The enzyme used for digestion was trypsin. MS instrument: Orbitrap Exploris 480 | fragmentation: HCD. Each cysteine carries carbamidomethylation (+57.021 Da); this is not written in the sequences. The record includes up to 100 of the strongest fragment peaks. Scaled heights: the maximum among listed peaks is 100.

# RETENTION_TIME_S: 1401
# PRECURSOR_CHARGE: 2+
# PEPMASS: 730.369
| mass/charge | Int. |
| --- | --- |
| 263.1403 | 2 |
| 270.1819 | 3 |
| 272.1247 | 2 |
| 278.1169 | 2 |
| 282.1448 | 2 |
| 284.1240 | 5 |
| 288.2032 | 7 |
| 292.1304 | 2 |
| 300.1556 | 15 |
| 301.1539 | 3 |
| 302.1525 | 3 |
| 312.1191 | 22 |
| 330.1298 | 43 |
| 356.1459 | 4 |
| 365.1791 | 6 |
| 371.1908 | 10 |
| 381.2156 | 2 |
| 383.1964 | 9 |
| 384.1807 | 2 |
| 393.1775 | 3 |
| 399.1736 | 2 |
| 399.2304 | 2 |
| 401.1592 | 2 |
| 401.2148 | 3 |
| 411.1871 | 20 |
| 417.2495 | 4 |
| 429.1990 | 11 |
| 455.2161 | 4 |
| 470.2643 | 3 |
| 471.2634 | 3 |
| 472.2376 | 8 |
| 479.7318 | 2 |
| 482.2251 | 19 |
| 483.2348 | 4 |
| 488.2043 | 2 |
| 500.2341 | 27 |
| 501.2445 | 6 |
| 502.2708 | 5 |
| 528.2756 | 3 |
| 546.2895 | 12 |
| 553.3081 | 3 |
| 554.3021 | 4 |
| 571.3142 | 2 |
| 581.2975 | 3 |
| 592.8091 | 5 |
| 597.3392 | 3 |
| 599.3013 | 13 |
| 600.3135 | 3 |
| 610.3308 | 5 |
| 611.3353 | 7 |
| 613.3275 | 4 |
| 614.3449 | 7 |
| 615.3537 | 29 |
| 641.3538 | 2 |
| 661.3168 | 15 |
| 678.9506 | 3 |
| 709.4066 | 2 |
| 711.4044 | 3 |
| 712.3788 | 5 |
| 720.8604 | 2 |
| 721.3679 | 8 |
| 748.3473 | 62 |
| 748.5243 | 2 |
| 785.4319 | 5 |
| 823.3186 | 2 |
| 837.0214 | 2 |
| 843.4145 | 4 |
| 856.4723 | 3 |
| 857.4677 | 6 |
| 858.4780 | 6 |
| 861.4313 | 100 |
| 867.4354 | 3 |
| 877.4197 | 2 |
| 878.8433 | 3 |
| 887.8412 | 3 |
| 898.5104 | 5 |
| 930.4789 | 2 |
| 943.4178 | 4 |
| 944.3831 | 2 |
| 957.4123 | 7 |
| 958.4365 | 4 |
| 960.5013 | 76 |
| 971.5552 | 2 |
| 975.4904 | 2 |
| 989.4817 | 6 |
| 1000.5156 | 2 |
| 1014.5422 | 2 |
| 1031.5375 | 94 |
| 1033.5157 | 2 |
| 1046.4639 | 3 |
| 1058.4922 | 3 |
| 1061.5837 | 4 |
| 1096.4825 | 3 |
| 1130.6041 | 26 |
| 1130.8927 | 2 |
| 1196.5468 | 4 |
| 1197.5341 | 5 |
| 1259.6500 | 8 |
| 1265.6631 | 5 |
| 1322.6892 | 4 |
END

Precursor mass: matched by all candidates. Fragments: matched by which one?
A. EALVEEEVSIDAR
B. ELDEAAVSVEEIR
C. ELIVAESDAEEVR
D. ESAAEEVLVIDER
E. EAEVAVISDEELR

E
How many b and y ions match? 1 for A, 3 for B, 0 for C, 1 for D and 14 for E.

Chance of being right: 99%
Marked peaks:
  270.1819 VAV internal
  282.1448 AEV-H2O internal
  288.2032 y2
  300.1556 AEV internal
  312.1191 b3-H2O
  330.1298 b3
  371.1908 AEVA internal
  399.2304 y3-H2O
  411.1871 b4-H2O
  417.2495 y3
  429.1990 b4
  472.2376 y8-NH3(2+)
  482.2251 b5-H2O
  500.2341 b5
  528.2756 y4-H2O
  546.2895 y4
  581.2975 b6-H2O
  599.3013 b6
  661.3168 y5
  721.3679 p-H2O(2+)
  748.3473 y6
  843.4145 y7-H2O
  861.4313 y7
  960.5013 y8
  1031.5375 y9
  1130.6041 y10
  1259.6500 y11
Looks chimeric with: HGGFYLGSIGGPAAR, 2+, precursor 730.38. Ions: y9 785.4319, y10 898.5104, b10 989.4817, y13 1265.6631, y14 1322.6892